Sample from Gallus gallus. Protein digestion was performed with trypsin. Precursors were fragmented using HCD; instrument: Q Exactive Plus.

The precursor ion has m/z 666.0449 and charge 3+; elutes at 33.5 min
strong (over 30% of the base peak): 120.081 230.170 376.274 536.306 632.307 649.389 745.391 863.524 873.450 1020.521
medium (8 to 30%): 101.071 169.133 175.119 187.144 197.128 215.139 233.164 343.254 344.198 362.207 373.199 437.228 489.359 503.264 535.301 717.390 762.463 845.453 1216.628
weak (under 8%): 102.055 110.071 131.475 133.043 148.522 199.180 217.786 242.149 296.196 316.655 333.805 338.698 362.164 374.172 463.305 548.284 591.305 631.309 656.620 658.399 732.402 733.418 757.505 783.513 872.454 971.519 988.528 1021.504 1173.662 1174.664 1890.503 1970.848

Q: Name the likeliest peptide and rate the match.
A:
1) [TMT6plex]-GTDEIQFITILC[Carbamidomethyl]K[TMT6plex] [99%]

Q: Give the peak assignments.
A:
- y1, 376.274
- y2, 536.306
- y3, 649.389
- y5, 863.524
- b3, 503.264
- b4, 632.307
- b5, 745.391
- b6, 873.450
- b7, 1020.521
- b9-H2O, 1216.628
- a6, 845.453
- internal-IT-CO, 187.144
- internal-IT-H2O, 197.128
- internal-IT, 215.139
- internal-IQ, 242.149
- internal-FIT-H2O, 344.198
- internal-FIT, 362.207
- Q immonium, 101.071
- E immonium, 102.055
- F immonium, 120.081
- C(cam) immonium, 133.043
- intact tag, 230.170

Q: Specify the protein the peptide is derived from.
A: Annexin (ANXA8L1, A0A8V0Z991), residues 210 to 222.

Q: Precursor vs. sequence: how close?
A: Theoretical m/z 666.0445; mass error +0.6 ppm.

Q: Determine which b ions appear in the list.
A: b3, b4, b5, b6 and b7.